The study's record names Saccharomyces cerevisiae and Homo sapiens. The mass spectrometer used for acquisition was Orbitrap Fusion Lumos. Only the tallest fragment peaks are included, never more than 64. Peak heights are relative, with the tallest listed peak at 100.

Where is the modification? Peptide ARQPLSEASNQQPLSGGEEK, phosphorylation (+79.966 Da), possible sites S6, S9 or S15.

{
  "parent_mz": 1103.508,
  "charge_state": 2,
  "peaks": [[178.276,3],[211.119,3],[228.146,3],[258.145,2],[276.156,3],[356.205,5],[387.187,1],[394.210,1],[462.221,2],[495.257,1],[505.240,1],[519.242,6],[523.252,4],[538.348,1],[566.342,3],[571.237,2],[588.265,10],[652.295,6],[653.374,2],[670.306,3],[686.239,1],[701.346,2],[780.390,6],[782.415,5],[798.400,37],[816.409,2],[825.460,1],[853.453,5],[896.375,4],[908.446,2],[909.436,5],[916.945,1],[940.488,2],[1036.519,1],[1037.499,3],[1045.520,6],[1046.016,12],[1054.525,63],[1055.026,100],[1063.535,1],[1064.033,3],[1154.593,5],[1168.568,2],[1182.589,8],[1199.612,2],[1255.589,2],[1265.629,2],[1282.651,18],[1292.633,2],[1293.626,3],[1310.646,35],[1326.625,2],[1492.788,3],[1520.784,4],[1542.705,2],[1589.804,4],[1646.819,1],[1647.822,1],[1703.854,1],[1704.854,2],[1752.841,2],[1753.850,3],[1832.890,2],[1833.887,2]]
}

The modified residue is S15: ARQPLSEASNQQPLS[Phospho]GGEEK. Modification at S15 explains y8 at 896.375, b11 at 1182.589 and b12 at 1310.646; modification at S9 does not. A modification at S15 accounts for b7 at 782.415, b11 at 1182.589 and b12 at 1310.646, whereas one at S6 does not.

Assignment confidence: 99%
Matched peaks: b2-NH3 (211.119), b2 (228.146), y2-H2O (258.145), y2 (276.156), b3 (356.205), y3-H2O (387.187), y4 (462.221), y5 (519.242), a5 (538.348), b5 (566.342), y6-H3PO4 (588.265), b6 (653.374), y6 (686.239), y7-H3PO4 (701.346), b7 (782.415), y8-H3PO4 (798.400), a8 (825.460), b8 (853.453), y8 (896.375), b18-H3PO4 2+ (916.945), b9 (940.488), b10-H2O (1036.519), b10-NH3 (1037.499), b10 (1054.525), a11 (1154.593), y11-H3PO4 (1168.568), b11 (1182.589), y12-H3PO4 (1255.589), a12 (1282.651), b12-H2O (1292.633), b12-NH3 (1293.626), b12 (1310.646), y13-H3PO4 (1326.625), a14 (1492.788), b14 (1520.784), y15-H3PO4 (1542.705), b15-H3PO4 (1589.804), b16-H3PO4 (1646.819), b16-H3PO4 iso1 (1647.822), b17-H3PO4 (1703.854), b17-H3PO4 iso1 (1704.854), y17-H3PO4 (1752.841), y17-H3PO4 iso1 (1753.850), b18-H3PO4 (1832.890), b18-H3PO4 iso1 (1833.887)